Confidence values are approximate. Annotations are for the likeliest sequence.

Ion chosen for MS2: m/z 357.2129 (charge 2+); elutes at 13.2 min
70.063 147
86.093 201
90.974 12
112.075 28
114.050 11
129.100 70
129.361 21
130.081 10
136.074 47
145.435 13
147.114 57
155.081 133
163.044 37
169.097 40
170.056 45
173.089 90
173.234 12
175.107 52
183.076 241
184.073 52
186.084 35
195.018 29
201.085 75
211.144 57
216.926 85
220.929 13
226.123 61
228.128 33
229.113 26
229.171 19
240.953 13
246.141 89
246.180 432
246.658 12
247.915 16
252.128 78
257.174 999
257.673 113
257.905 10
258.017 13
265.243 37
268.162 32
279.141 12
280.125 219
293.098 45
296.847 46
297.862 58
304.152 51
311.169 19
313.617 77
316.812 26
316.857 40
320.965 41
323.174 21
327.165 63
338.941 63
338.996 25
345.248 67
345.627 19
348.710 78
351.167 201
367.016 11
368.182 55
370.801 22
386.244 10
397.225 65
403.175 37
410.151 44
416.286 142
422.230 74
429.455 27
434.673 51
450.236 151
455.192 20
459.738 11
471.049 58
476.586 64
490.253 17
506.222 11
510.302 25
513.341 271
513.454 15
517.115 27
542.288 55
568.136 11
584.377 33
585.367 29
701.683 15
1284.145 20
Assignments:
70.063  P immonium
129.100  y1-H2O
147.114  y1
169.097  internal AP
173.089  a2
183.076  b2-H2O
201.085  b2
246.180  y2
257.174  y5++
280.125  b3-H2O
345.248  y3
351.167  b4-H2O
416.286  y4
450.236  b5-H2O
513.341  y5
584.377  y6
ID: EAPAVVK
ID confidence: confident
Chemical formula: C32H56N8O10; Calculated mass: 712.4119 Da; Precursor error: -1.0 ppm; Protein match: Cytochrome c oxidase subunit 5b-2 (L484_005136, W9QF69); Precursor neutral mass: 712.411 Da

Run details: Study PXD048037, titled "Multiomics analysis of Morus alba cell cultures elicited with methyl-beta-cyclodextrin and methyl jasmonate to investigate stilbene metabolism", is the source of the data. The sample derives from Morus alba. Experimental condition: material: suspension culture cells; extract: total protein, phenol extraction, tryptic digest; treatment: control (unelicited); time: 72 h. Peptides were generated by digestion with trypsin. Acquisition: CID on 6550 iFunnel Q-TOF LC/MS.